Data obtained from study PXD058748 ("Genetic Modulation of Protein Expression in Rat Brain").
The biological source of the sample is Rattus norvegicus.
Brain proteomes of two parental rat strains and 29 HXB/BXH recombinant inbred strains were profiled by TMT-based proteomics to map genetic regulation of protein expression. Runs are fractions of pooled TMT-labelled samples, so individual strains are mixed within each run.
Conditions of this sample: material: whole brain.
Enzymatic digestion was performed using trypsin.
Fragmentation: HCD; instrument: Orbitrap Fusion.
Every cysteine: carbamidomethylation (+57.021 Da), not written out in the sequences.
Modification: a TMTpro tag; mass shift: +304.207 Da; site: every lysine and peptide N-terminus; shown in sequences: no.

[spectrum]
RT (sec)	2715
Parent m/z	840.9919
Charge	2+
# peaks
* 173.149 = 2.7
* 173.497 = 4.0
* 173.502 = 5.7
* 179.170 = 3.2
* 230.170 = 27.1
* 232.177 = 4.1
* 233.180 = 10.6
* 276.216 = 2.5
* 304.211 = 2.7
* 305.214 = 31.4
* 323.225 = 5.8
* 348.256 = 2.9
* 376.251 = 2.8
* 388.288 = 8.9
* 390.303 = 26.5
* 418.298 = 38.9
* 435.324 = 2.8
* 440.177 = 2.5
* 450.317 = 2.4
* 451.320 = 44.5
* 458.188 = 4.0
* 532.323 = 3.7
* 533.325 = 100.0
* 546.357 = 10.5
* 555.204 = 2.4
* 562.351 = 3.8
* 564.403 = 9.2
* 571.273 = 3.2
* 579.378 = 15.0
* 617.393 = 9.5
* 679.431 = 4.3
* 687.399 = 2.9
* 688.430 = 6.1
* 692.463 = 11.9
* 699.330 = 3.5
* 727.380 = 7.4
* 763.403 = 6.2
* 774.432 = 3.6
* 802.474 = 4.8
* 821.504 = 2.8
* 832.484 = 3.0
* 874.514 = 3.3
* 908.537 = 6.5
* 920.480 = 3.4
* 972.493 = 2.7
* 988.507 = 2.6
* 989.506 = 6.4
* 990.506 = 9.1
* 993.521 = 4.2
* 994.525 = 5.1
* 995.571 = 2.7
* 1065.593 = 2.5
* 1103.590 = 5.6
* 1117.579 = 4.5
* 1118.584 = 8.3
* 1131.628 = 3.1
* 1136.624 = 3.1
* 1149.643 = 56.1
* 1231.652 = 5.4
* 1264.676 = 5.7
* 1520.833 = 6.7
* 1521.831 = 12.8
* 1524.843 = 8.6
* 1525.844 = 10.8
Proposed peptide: LQAANAEDIK
Confidence: secure, 99%
Formula: C61[13C]14H127N15[15N]4O23
Calculated monoisotopic mass: 1679.9703 Da
From protein: Nucleobindin-1 (Nucb1, Q63083)
Location: 71-80
Observed mass: 1679.969 Da
Order not shown by the fragments: A6-E7
Matched peaks:
305.214,intact tag
390.303,a1
418.298,b1
451.320,y1
546.357,b2
564.403,y2
617.393,b3
679.431,y3
688.430,b4
802.474,b5
832.484,prec-NH3^2+
1117.579,b8
Likely interfering peptide: LDPGSSELQK (2+, m/z 841.49): b2 533.325, y2 579.378, b4 687.399, y3 692.463, b5 774.432, y4 821.504, y5 908.537, b7 990.506, y6 995.571, b8 1103.590, y8 1149.643, b9 1231.652, y9 1264.676